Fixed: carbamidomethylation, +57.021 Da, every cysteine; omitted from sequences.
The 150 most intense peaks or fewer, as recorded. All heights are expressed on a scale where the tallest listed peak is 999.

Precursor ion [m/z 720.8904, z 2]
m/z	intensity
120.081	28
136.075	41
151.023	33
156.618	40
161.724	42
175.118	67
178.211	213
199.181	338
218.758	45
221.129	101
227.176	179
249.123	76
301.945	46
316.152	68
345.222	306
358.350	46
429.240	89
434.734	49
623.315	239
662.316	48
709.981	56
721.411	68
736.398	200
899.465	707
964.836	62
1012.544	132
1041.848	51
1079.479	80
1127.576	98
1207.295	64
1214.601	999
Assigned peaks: 136.075: imm(Y), 175.118: y1, 199.181: a2, 227.176: b2, 316.152: internal LSD, 345.222: y3, 429.240: b4, 623.315: y5, 736.398: y6, 899.465: y7, 1012.544: y8, 1127.576: y9, 1214.601: y10
Putative peptide: LLSDIYLYDGLR
Match confidence: very high
PTMs: none
Chemical formula: C67H105N15O20
Calculated mass: 1439.7660 Da
Share of listed intensity explained: 75%
Bond coverage: 8 of 11
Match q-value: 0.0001
Measured neutral mass: 1439.766 Da
Order taken from the database: Y8-D9, G10-L11

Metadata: Species listed for the study: Spodoptera frugiperda and Trichoplusia ni. The sample: strain: High Five; material: cells; extract: tryptic peptides, high pH reversed-phase prefractionated; method: MaxQuant Andromeda peak list, HCD FTMS. For digestion, trypsin was used. Where isotope peaks gave a fragment's charge, it was converted to its singly charged m/z.